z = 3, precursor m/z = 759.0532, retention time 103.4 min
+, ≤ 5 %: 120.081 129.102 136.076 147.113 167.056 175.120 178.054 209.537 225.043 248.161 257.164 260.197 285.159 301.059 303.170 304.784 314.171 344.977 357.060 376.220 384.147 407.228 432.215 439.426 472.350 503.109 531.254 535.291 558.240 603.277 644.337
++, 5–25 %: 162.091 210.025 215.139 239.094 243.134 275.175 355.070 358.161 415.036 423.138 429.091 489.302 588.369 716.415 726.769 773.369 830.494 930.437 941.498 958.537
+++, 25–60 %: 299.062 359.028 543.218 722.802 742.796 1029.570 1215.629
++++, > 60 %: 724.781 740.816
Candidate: LEASSREPM[+15.9949]TQAEIEDLVLK
How sure: 99%
Modified residues: oxidation on M9
Formula: C96H163N25O36S
Intensity explained: 16%
Cleavages seen: 10 of 19
From protein: Uridine 5'-monophosphate synthase (CHLRE_01g048950v5, A0A2K3E7W9)
Location: 25-44
Organism: Chlamydomonas reinhardtii
Measured neutral mass: 2274.138 Da
Stretches of unproven order: L1-E2, S4-R6, P8-Q11, E13-I14, E15-D16, L17-V18
Peak assignments:
y1-H2O+	129.102
y1+	147.113
a2+	215.139
b2+	243.134
y2+	260.197
b3+	314.171
y4+	472.350
b6+	644.337
y6+	716.415
b7+	773.369
y8+	958.537
y9+	1029.570

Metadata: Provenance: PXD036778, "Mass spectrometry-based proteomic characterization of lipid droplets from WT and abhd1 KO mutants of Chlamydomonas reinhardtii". Source species: Chlamydomonas reinhardtii. Proteolysis was carried out with trypsin. Instrument | Q Exactive HF.